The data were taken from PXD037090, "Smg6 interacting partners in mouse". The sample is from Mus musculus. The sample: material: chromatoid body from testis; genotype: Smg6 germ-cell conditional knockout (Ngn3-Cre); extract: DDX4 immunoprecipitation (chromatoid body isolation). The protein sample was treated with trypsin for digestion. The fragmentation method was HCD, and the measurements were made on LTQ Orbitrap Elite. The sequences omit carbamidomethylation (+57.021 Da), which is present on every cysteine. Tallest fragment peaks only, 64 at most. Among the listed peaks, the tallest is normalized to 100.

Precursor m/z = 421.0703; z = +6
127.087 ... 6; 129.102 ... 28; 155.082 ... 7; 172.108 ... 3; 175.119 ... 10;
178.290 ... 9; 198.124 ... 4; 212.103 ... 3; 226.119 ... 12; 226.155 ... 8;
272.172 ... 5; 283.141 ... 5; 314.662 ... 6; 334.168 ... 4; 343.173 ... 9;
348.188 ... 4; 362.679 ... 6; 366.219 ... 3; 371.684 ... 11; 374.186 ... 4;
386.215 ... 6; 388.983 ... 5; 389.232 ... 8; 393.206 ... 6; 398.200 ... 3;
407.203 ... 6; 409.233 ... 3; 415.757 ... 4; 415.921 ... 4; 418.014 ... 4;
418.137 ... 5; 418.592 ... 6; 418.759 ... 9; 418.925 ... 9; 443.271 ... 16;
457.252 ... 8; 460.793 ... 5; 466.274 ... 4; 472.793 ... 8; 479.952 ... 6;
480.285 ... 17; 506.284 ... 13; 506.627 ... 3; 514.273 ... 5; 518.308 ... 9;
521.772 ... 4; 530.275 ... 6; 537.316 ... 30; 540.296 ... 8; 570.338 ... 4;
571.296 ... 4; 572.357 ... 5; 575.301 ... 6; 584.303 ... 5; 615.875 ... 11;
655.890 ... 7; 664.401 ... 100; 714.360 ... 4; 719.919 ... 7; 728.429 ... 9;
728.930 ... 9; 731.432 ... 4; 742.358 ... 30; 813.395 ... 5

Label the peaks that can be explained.
175.119 y1, 272.172 y2, 466.274 y4, 472.793 y8^2, 572.357 y10^2, 615.875 y11^2, 664.401 y12^2, 443.271 y12^3, 728.429 y13^2, 518.308 y14^3, 537.316 y15^3, 570.338 y16^3, 386.215 b4, 457.252 b5, 514.273 b6, 571.296 b7, 314.662 b8^2, 343.173 b9^2, 742.358 b10, 371.684 b10^2, 813.395 b11, 407.203 b11^2, 415.757 y7-NH3^2, 655.890 y12-NH3^2, 719.919 y13-NH3^2, 334.168 b9-H2O^2, 362.679 b10-H2O^2, 398.200 b11-H2O^2, 714.360 a10, 127.087 int GP-CO, 155.082 int GP, 198.124 int PQ-CO, 226.119 int PQ, 226.155 int KP, 283.141 int GPQ, 728.930 y13^2 M+1

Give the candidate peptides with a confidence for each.
TRAGAGGGGGAVGPQPSAKPRPKPPPR, very high

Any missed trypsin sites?
1, namely after R2.

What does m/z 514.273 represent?
For m/z 514.273, the assignment is b6: the first 6 residues (TRAGAG), charge 1+.

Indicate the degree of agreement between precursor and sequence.
Calculated m/z 421.0704 implies an error of -0.2 ppm.